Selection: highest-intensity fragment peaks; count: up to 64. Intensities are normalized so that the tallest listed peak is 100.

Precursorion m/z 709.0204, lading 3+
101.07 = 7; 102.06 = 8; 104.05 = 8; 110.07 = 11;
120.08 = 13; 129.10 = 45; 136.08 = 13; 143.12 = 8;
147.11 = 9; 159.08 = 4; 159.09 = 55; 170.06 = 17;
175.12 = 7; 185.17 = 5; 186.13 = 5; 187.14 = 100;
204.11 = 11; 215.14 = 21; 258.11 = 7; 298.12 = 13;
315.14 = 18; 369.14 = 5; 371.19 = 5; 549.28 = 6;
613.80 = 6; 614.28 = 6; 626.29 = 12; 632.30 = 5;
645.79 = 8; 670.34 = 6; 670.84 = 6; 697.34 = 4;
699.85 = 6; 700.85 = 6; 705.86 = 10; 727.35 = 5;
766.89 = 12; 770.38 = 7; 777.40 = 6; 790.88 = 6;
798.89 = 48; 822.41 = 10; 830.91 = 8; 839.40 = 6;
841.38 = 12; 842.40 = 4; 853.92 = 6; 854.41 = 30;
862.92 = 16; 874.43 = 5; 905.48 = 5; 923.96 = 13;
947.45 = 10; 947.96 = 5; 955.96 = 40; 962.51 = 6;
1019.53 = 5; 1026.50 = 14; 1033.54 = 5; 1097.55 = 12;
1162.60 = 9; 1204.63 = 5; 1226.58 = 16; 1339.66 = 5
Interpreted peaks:
mz,ion
187.14,a_2+
159.09,immonium W
798.89,y_14++
955.96,y_16++
854.41,y_15-NH3++
215.14,b_2+
315.14,int WQ
862.92,y_15++
1226.58,y_10+
1026.50,y_8+
923.96,y_16-CH4SO++
136.08,immonium Y
766.89,y_14-CH4SO++
841.38,y_6+
1097.55,y_9+
705.86,y_12++
947.45,y_16-NH3++
830.91,y_15-CH4SO++
102.06,immonium E
104.05,immonium M
101.07,immonium Q
258.11,int GEA
770.38,y_13++
175.12,y_1+
853.92,y_15-H2O++
670.84,y_11++ M+1
962.51,y_8-CH4SO+
670.34,y_11++
549.28,y_9++
613.80,y_10++
186.13,int GK
727.35,y_5+
371.19,int GEAI
1339.66,y_11+
Suggested sequence: TIWQGEAIEAGKNLEM(+15.99)YR
Probability: 0.99
Not ruled out: none close
Mods: oxidation on M16; Molecular formula: C93H145N25O30S; Calculated monoisotopic mass: 2124.0310 Da; Intensity explained: 68%; Bond coverage: 12 of 17; Protein: Tungsten containing formylmethanofuran dehydrogenase, subunit D (fwdD, Q6LXU9); Position in protein: 10-27; Taxon: Methanococcus maripaludis

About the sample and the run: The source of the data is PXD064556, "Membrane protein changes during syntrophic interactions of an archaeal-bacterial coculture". The study's record names Nitratidesulfovibrio vulgaris str. Hildenborough and Methanococcus maripaludis S2. The sample: treatment: monoculture; material: whole cells; medium: CCMA medium, anaerobic, 37 °C; time: stationary phase. Digestion: trypsin. Peptides were fragmented with HCD and the spectra were recorded on Orbitrap Exploris 480.